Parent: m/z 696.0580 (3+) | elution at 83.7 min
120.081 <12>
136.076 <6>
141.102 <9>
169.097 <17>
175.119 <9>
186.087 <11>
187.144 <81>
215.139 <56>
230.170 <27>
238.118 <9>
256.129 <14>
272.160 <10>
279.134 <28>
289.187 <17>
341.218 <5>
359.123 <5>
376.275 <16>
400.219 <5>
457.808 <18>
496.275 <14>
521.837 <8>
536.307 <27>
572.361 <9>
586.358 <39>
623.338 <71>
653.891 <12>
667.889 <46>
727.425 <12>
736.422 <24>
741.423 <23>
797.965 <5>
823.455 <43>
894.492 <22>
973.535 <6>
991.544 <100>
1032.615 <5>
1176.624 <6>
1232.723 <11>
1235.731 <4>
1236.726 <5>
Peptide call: (tmt)-LK(tmt)VDQEYFLVNPY
Conf.: 0.99
PTMs: a TMT 6/10/11-plex tag on the N-terminus and a TMT 6/10/11-plex tag on K2 | Calculated monoisotopic mass: 2085.1552 Da | Matched intensity: 26% | Bonds covered: 7 of 12 | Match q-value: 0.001 | Protein's organism: Drosophila melanogaster | Order taken from the database: L1-D4, V10-N11, P12-Y13
Peak identities: y2 279.134; b4^2 457.808; b5^2 521.837; b6^2 586.358; b7^2 667.889; b8^2 741.423; b9^2 797.965; int K(tmt)VD 572.361; immonium F 120.081; immonium Y 136.076; tag ion 230.170

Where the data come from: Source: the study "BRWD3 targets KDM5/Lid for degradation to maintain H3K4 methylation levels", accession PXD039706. The sample is from Drosophila melanogaster. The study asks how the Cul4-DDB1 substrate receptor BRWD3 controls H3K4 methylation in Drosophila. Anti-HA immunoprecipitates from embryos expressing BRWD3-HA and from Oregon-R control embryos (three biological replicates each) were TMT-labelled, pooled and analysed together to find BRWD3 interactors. The sample: material: embryos; time: 18-24 h after egg laying; extract: anti-HA immunoprecipitation; mixed conditions: BRWD3-HA IP and Oregon-R control IP, 3 replicates each. The sample was digested using trypsin. Acquired on Orbitrap Fusion with HCD.